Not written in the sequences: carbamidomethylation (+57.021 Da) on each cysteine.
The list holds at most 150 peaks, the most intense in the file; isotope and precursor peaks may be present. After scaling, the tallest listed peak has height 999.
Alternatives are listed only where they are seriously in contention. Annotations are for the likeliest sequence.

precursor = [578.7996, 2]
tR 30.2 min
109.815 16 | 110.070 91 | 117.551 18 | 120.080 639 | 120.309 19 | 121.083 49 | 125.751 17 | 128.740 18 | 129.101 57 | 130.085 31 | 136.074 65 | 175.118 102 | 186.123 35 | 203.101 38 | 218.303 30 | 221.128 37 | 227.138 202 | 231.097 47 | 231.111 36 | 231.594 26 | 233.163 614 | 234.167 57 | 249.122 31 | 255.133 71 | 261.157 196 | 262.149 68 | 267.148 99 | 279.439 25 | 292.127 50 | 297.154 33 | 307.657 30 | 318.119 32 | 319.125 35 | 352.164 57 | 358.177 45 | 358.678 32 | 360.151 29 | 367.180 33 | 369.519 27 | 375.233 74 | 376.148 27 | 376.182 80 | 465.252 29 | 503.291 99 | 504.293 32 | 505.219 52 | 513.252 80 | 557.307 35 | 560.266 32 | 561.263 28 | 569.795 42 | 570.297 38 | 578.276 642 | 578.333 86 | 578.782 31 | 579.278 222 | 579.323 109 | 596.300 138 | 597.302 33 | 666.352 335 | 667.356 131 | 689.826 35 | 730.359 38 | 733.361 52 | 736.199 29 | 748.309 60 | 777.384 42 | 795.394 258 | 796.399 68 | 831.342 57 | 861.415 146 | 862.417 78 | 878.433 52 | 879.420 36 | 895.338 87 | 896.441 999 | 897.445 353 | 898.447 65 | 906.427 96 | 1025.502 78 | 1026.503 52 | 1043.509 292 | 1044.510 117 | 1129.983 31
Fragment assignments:
175.118 → y1
262.149 → y2
375.233 → y3
503.291 → y4
666.352 → y5
795.394 → y6
896.441 → y7
1043.509 → y8
261.157 → b2
777.384 → y6-H2O
879.420 → y7-NH3
1025.502 → y8-H2O
513.252 → y8-H2O 2+
233.163 → a2
569.795 → precursor-H2O 2+
203.101 → int. TE-CO
221.128 → int. FT-CO
231.097 → int. TE
231.111 → int. FT-H2O
249.122 → int. FT
292.127 → int. YQ
120.080 → imm(F)
136.074 → imm(Y)
121.083 → imm(F) 13C
234.167 → a2 13C
504.293 → y4 13C
570.297 → precursor-H2O 2+ 13C
667.356 → y5 13C
796.399 → y6 13C
897.445 → y7 13C
898.447 → y7 13C2
1026.503 → y8-H2O 13C
1044.510 → y8 13C
Putative IDs: {"IFTEYQISR": "99%"}
Mods: none; Elemental formula: C53H81N13O16; Precursor error: -6.7 ppm; Matched intensity: 60%; Bond coverage: 8 of 8; Species: Flavobacterium johnsoniae

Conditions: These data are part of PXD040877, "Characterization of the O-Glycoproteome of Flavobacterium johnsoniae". This sample is of Flavobacterium johnsoniae UW101 origin. The sample: strain: UW101; material: soluble fraction; extract: SDS-PAGE gel bands, trypsin digest. Proteins were proteolysed with trypsin. The measurements were made on Orbitrap Fusion Lumos.